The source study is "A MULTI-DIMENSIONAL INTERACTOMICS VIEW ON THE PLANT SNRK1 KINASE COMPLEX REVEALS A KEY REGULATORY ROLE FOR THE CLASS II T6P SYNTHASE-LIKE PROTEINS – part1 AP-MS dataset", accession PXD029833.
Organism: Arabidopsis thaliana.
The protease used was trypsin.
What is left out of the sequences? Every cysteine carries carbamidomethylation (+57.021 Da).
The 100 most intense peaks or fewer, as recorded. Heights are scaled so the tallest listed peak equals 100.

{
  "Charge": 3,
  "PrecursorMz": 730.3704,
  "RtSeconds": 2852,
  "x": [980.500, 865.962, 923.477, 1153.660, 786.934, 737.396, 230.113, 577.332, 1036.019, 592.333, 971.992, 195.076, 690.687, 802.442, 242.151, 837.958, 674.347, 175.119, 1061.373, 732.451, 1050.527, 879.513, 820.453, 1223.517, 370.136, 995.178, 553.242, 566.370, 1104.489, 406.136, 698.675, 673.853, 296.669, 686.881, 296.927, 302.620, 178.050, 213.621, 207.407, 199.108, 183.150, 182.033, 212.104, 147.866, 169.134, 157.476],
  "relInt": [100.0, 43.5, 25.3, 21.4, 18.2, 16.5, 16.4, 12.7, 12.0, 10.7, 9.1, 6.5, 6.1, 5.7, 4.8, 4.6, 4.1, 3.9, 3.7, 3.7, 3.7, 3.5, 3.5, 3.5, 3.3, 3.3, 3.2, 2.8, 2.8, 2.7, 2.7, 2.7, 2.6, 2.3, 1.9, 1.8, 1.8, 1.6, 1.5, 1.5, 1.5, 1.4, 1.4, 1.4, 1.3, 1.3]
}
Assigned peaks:
175.119 y_1
212.104 b_2-H2O
230.113 b_2
296.669 y_4++
592.333 y_4
737.396 y_11++
786.934 y_12++
865.962 y_14++
923.477 y_15++
971.992 y_16-NH3++
980.500 y_16++
1036.019 y_17-NH3++
Peptide call: TQNDGTVTYYLILDNRFR (99%)
Modifications: none | Theoretical neutral mass: 2188.0913 Da | Share of listed intensity explained: 67% | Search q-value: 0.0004 | Precursor neutral mass: 2188.089 Da | Residues whose order the peaks leave open: T1-Q2, G5-T6, T8-D14, N15-F17